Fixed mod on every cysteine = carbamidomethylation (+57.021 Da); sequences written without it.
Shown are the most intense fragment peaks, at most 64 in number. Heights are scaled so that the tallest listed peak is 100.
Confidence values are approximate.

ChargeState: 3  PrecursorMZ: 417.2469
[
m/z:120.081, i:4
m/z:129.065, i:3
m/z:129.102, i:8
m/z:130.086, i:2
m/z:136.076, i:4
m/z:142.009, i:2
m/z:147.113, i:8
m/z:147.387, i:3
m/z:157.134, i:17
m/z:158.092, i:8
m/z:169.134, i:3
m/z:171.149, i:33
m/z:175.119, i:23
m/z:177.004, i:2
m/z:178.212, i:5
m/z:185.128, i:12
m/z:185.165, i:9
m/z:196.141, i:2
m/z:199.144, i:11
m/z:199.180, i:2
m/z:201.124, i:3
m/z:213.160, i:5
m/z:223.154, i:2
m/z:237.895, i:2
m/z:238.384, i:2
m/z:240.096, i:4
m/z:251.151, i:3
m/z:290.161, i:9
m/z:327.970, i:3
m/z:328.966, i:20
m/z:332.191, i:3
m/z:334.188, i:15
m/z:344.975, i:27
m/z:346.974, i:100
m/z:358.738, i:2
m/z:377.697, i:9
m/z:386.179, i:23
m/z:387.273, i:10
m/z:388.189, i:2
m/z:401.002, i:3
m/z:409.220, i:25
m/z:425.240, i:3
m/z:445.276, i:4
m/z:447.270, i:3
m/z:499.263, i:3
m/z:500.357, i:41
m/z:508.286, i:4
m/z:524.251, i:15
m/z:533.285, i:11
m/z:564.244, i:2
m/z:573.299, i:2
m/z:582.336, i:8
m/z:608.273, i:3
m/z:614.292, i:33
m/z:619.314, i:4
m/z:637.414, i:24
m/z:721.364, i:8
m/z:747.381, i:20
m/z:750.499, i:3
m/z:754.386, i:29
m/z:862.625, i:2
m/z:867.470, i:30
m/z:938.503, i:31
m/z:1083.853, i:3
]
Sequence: VVIALGDHLNAK
Confidence: very strong
PTMs: none
Formula: C56H96N16O16
Calculated mass: 1248.7190 Da
Intensity explained: 26%
Stretches of unproven order: G6-D7, N10-A11
What each peak is:
ion	m/z
a2	171.149
y9	938.503
y8	867.470
y7	754.386
b2	199.144
y7^2+	377.697
y1-18	129.102
y1	147.113
y5	582.336
b10-17^2+	508.286
y4	445.276
y2-17	201.124
y3	332.191
y8-18^2+	425.240
y1-17	130.086

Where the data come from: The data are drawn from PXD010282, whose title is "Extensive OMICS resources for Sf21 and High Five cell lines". The study covers Spodoptera frugiperda and Trichoplusia ni. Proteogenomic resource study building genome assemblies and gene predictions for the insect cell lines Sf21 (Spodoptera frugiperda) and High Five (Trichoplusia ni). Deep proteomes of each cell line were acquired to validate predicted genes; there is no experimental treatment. Sample details: strain: High Five; material: cells; extract: tryptic peptides, high pH reversed-phase prefractionated; method: MaxQuant Andromeda peak list, HCD FTMS. Proteins were subjected to digestion with trypsin. Fragments with a clear isotope pattern were recalculated as singly charged ions.